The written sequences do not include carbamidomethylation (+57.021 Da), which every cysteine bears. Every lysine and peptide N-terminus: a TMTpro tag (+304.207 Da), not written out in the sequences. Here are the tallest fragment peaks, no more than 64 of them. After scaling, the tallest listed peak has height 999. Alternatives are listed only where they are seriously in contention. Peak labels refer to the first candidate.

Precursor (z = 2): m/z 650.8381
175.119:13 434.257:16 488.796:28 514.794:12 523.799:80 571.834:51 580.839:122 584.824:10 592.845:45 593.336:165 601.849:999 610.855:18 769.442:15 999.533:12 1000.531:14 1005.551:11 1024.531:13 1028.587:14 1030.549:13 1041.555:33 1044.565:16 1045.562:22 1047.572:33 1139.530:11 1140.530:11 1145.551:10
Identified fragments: [(601.85, "prec-H3PO4++"), (434.26, "b1"), (769.44, "y7-H3PO4"), (1028.59, "b7-H3PO4"), (175.12, "y1"), (514.79, "b7-H3PO4++")]
Candidate peptides:
1) EGNVRVS[Phospho]R (0.90)
PTMs: phosphorylation on S7
Formula: C44[13C]7H91N16[15N]2O19P
Theoretical neutral mass: 1299.6621 Da
Intensity explained: 60%
Backbone bonds with an ion: 2 of 7
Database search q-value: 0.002
Order not fixed by the main ion series: G2-S7

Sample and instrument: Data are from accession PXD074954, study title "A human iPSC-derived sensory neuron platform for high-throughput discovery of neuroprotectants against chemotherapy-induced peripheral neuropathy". This sample is of Homo sapiens origin. Recorded for this sample: run type: fraction series; extract: Fe-NTA phosphopeptide enrichment; fraction: 19. Proteins were digested with trypsin. Data were collected with HCD fragmentation on Orbitrap Ascend.